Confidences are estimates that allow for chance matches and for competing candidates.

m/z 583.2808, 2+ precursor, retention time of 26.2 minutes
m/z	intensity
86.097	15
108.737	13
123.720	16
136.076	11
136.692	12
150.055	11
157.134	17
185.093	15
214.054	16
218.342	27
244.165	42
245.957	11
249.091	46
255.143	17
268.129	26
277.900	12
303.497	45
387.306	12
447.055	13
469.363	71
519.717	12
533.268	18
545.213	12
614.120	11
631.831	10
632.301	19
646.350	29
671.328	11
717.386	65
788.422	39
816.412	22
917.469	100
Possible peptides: {"TM(+15.99)EAAIQETR": 0.99}
Chemical formula: C46H80N14O19S
Precursor mass error: +2.2 ppm
Cleavages seen: 5 of 9
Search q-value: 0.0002
Species: Drosophila melanogaster
Stretches of unproven order: T1-M2, Q7-R10
Fragment annotation: imm(L/I) (86.097), b2-CH4SO (185.093), b2 (249.091), y4 (533.268), y5 (646.350), y6 (717.386), y7 (788.422), y8 (917.469)

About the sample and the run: Material from Drosophila melanogaster was analysed. Experimental condition: material: cultured cells; medium: Schneider's Drosophila medium; time: 48 h. The proteins underwent trypsin digestion. Fragment spectra were generated by HCD and measured on Q Exactive HF.